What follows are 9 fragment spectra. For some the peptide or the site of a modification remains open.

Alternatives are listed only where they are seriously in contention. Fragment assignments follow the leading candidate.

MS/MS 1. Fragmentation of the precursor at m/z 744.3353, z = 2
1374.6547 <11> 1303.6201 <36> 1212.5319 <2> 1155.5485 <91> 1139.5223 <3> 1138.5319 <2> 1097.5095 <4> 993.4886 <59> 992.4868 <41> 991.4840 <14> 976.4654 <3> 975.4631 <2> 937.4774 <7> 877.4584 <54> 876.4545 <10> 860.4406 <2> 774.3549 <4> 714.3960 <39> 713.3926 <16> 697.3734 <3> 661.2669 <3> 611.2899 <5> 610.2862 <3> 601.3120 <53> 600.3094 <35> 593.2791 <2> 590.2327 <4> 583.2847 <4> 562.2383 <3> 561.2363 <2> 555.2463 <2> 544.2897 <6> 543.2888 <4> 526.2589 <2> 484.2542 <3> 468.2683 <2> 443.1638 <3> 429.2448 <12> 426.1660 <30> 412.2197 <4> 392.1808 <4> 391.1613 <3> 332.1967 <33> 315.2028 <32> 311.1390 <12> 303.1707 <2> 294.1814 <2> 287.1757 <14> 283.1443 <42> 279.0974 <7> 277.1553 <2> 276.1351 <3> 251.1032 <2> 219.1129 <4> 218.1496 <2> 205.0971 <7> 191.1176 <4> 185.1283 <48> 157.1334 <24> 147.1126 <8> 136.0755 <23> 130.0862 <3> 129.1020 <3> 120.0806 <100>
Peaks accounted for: nothing assigned
Sequence: none found

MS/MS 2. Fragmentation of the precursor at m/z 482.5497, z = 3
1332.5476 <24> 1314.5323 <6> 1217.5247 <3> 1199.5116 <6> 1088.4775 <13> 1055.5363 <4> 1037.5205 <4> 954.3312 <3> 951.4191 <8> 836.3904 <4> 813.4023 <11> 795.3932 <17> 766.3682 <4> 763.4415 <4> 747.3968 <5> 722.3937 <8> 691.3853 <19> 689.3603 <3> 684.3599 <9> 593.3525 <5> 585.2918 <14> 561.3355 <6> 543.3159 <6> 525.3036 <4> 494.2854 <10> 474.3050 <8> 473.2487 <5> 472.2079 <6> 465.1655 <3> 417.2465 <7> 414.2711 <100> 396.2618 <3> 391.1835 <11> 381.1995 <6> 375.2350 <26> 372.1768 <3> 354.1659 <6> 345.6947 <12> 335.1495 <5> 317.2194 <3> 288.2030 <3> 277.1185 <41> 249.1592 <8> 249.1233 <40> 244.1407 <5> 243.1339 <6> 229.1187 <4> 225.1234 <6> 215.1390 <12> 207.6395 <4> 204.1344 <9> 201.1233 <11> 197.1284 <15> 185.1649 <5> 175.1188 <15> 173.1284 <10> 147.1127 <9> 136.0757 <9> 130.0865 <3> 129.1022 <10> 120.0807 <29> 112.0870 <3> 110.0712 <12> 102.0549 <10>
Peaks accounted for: nothing assigned
Sequence: unknown

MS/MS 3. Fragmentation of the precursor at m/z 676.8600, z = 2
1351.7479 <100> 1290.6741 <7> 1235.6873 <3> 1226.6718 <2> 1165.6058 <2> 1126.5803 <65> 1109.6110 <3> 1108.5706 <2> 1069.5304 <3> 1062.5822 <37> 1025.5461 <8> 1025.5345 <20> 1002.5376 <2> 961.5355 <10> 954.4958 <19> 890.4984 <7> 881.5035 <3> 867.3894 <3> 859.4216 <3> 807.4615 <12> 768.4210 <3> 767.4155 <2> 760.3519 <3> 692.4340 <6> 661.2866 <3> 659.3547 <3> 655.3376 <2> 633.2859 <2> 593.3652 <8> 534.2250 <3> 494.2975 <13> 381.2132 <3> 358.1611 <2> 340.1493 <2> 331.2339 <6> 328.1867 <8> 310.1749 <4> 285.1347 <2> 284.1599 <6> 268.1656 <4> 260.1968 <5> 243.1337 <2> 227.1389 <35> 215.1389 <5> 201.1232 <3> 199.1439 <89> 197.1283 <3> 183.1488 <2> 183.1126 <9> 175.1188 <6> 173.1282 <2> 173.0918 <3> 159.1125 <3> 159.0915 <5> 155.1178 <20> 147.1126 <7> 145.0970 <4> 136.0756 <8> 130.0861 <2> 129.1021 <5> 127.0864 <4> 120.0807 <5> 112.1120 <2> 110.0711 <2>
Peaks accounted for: nothing assigned
Sequence: unknown

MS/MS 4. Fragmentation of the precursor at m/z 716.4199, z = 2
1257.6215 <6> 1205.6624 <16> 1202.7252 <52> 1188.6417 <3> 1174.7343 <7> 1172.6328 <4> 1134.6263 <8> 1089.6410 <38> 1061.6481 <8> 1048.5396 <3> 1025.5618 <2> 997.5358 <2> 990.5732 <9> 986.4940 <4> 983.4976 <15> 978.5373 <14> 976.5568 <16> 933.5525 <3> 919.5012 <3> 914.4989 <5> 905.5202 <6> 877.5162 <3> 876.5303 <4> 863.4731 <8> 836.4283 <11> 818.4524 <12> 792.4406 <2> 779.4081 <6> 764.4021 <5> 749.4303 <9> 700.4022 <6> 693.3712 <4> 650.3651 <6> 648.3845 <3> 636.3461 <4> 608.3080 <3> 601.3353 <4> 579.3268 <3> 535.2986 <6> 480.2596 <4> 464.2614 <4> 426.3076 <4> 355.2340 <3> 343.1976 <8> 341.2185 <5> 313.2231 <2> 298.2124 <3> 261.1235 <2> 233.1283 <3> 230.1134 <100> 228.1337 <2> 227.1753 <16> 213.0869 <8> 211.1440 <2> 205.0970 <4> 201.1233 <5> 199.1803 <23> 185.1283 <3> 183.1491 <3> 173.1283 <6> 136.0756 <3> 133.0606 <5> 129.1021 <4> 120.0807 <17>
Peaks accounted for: nothing assigned
Sequence: not identified

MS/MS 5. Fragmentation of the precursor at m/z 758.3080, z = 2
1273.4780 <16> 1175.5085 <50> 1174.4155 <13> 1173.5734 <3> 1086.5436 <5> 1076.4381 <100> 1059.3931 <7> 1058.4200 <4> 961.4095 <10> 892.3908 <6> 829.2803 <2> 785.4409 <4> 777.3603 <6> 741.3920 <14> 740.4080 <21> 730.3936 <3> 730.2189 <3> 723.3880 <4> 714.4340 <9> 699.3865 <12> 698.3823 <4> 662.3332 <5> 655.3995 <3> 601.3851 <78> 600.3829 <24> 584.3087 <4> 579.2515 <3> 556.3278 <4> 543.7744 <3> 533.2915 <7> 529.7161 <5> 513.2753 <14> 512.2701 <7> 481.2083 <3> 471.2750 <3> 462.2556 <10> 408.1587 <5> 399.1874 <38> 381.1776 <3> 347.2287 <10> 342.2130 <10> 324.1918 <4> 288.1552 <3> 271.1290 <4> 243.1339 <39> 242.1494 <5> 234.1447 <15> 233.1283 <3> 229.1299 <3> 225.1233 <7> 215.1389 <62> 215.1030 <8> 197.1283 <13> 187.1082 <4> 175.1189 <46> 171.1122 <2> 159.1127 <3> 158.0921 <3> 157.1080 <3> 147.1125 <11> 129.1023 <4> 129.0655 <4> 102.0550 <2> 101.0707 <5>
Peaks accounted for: nothing assigned
Sequence: unassigned

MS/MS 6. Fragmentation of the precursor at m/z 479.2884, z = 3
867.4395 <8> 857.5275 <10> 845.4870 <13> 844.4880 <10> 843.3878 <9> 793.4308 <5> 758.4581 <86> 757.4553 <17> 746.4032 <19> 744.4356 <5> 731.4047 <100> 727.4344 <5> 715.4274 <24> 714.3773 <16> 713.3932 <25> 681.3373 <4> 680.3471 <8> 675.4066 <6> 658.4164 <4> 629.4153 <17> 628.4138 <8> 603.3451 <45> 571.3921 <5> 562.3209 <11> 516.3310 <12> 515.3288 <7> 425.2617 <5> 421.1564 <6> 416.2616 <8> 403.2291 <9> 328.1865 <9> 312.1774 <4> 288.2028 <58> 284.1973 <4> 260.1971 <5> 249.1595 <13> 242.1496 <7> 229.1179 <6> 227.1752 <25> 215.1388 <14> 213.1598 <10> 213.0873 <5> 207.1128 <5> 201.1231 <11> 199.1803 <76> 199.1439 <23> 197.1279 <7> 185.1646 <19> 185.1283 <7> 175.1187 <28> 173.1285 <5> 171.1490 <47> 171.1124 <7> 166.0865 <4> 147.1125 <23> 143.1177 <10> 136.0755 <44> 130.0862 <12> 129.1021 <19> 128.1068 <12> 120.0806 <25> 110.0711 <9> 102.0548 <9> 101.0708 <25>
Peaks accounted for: nothing assigned
Sequence: no reliable match

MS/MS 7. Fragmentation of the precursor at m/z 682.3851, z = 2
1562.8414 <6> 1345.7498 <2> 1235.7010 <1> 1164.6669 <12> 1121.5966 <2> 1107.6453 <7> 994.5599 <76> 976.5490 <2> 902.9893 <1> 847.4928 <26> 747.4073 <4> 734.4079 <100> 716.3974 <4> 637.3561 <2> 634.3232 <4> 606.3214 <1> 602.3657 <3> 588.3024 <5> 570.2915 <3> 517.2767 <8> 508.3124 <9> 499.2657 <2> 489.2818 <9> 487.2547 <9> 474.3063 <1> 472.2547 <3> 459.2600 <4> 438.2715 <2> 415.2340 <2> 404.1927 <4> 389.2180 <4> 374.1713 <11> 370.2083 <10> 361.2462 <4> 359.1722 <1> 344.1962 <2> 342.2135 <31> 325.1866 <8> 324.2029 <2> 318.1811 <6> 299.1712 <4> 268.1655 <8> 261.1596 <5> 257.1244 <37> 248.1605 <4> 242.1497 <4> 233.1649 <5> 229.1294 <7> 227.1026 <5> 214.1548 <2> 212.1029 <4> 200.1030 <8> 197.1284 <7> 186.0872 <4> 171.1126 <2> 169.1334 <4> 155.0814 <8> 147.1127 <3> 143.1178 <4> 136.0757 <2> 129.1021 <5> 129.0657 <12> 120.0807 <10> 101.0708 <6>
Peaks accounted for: nothing assigned
Sequence: no confident match

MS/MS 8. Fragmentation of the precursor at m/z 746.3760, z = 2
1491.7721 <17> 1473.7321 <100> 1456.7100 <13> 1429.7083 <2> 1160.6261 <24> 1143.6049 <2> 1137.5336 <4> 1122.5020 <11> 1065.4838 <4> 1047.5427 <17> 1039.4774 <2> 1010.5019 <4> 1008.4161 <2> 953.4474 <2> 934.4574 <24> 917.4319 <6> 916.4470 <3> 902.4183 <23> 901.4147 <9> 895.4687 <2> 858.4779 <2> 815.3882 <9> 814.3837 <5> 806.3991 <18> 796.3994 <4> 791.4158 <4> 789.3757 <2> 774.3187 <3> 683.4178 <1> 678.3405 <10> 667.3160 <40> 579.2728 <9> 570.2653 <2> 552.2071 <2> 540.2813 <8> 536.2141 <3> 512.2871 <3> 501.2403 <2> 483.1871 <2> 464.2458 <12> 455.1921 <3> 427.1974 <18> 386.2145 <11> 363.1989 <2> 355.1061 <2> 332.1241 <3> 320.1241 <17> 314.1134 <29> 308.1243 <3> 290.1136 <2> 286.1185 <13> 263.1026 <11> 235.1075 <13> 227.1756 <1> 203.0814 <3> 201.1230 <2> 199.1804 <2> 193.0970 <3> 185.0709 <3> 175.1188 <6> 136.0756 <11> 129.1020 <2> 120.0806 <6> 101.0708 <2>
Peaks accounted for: nothing assigned
Sequence: no peptide assigned

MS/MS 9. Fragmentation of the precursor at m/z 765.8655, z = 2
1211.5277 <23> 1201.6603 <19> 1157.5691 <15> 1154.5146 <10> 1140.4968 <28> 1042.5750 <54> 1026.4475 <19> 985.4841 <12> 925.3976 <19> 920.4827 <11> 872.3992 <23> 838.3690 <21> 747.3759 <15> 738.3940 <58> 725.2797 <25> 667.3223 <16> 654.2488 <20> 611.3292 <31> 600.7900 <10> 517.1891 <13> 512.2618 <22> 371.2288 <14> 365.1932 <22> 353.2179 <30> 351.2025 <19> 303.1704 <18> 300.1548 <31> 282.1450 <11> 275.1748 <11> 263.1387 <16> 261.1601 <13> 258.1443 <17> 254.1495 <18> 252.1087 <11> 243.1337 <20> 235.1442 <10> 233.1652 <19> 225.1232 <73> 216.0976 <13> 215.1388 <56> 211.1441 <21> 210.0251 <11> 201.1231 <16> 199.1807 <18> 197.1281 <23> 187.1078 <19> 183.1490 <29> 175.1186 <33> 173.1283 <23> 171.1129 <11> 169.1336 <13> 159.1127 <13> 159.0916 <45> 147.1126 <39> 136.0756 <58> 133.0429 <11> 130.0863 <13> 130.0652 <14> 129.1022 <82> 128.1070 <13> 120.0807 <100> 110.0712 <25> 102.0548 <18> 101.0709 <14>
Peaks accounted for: nothing assigned
Sequence: none found

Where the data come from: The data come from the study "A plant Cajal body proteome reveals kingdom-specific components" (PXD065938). The biological material was derived from Nicotiana benthamiana. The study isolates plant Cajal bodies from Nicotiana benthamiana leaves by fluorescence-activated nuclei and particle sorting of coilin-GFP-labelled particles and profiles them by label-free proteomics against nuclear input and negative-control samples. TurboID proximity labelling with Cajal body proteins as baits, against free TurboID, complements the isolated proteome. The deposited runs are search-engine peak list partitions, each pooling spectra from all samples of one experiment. The enzyme used for digestion was trypsin. Fragment peaks have been charge-reduced to 1+ wherever their charge could be determined.